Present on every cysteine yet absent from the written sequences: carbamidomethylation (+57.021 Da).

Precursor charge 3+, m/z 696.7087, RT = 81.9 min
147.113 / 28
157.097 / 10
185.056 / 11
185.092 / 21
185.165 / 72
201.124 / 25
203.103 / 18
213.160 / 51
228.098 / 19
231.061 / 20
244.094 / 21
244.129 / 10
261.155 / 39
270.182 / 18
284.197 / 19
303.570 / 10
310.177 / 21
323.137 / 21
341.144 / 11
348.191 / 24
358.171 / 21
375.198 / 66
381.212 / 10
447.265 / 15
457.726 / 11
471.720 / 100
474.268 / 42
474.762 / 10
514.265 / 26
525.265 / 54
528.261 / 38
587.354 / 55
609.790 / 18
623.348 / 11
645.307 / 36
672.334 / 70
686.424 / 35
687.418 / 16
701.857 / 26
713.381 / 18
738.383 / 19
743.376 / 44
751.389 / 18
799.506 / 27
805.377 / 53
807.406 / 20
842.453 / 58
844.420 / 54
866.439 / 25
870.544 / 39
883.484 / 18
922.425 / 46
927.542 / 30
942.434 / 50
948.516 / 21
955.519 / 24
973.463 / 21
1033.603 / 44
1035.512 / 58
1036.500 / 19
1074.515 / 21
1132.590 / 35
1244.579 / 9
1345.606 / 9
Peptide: DDFKGLQ[+0.9840]HLYALVLVNNK
Confidence in the match: 95%
Runners-up: none close
Mass error: -0.4 ppm; Backbone bonds with an ion: 12 of 17; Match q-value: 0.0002; Source protein: Biglycan (BGN, P21810); Observed mass: 2087.104 Da; Order taken from the database: F3-Q7
Matched peaks:
147.11,y1
185.17,internal-LV-CO
213.16,internal-LV
231.06,b2
244.13,y2-NH3
261.16,y2
284.20,internal-ALV
348.19,internal-LYA
358.17,y3-NH3
375.20,y3
471.72,b8²⁺
474.27,y4
528.26,b9²⁺
587.35,y5
609.79,b10²⁺
645.31,b11²⁺
686.42,y6
701.86,b12²⁺
751.39,b13²⁺
799.51,y7
805.38,b7
870.54,y8
942.43,b8
1033.60,y9

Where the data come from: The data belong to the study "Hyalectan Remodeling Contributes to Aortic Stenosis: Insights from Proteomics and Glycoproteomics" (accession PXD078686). Species of origin: Homo sapiens. Human aortic valve leaflets from heart transplant donors (controls) and from patients with calcific aortic valve disease, the latter split into noncalcified and calcified regions, were profiled by extracellular matrix proteomics to study hyalectan remodelling. This dataset holds the guanidine hydrochloride (core matrisome) extracts. Sample details: material: aortic valve leaflet; extract: 4 M guanidine hydrochloride extract (core matrisome), deglycosylated. enzyme=trypsin. Tandem mass spectra were obtained on Q Exactive HF by means of HCD fragmentation.